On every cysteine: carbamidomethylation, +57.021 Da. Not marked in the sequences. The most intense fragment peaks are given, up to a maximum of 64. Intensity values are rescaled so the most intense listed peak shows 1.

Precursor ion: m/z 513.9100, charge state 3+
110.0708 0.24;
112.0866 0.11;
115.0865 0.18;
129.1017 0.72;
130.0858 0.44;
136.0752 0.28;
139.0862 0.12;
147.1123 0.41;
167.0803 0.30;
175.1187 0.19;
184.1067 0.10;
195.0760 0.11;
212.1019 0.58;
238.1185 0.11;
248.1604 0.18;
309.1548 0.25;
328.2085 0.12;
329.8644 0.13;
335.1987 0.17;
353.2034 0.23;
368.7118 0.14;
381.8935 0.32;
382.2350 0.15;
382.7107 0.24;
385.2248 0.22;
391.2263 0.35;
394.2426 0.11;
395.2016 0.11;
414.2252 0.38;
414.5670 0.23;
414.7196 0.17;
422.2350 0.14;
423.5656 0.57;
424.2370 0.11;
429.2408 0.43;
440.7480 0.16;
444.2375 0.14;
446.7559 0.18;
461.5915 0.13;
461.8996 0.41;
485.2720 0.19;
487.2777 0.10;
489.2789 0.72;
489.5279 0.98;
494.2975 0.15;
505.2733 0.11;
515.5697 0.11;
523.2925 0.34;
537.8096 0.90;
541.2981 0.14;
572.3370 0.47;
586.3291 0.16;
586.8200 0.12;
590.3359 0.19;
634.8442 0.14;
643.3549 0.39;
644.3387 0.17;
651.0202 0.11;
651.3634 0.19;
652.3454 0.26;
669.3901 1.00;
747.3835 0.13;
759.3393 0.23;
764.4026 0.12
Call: (carb)-RLMAEDEEGYRK (prob. 35%); or other (prob. 65%)
Neutral mass: 1538.708 Da
Identified fragments: y1 (147.1123); y4 (523.2925); y5 (652.3454); b3 (444.2375); b6 (759.3393); y1-H2O (129.1017); y1-NH3 (130.0858); Imm-R-NH3 (112.0866); Imm-Y (136.0752)

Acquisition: Source organism: Homo sapiens. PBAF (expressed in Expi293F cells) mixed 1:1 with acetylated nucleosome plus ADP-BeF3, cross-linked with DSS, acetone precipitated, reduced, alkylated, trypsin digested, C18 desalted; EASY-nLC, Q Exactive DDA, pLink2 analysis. Recorded for this sample: strain: Expi293F; material: purified recombinant PBAF complex bound to acetylated nucleosome; treatment: DSS cross-linking with ADP-BeF3. Protein digestion was performed with trypsin. Instrument used: Q Exactive. Fragmentation used: HCD.